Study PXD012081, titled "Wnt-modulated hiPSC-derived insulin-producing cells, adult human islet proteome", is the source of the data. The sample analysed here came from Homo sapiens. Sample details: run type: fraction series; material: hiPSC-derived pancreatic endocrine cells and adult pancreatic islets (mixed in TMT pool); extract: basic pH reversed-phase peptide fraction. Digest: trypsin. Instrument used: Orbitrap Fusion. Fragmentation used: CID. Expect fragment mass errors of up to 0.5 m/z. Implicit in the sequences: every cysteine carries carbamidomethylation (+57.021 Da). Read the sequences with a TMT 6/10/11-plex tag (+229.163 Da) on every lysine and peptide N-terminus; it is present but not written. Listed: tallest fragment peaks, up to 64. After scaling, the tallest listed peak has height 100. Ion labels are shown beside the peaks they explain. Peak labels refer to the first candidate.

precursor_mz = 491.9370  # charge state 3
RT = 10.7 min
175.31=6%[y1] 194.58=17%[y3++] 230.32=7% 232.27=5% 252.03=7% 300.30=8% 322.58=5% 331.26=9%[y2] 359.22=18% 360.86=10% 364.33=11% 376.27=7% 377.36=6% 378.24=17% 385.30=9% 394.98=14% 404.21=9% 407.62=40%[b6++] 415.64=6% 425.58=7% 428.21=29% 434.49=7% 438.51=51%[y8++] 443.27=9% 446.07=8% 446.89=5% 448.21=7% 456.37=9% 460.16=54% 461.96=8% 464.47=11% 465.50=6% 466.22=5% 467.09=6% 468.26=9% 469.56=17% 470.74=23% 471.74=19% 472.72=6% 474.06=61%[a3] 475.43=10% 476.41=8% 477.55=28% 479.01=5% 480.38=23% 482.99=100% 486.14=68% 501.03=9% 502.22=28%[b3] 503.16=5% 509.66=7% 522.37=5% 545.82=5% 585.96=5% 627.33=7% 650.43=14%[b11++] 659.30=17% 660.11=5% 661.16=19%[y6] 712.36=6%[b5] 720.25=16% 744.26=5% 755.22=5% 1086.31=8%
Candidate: SGQPLTGTN[Deamidated]GRR
P(correct): 0.90
Formula: C57[13C]4H105N20[15N]O21 | Mass error: -0.5 ppm | Bonds covered: 7 of 11 | From protein: Myotubularin-related protein 9 (MTMR9, Q96QG7) | Protein positions: 202-213 | Species: Homo sapiens | Neutral mass: 1472.789 Da | Order not shown by the fragments: S1-Q3, G7-N9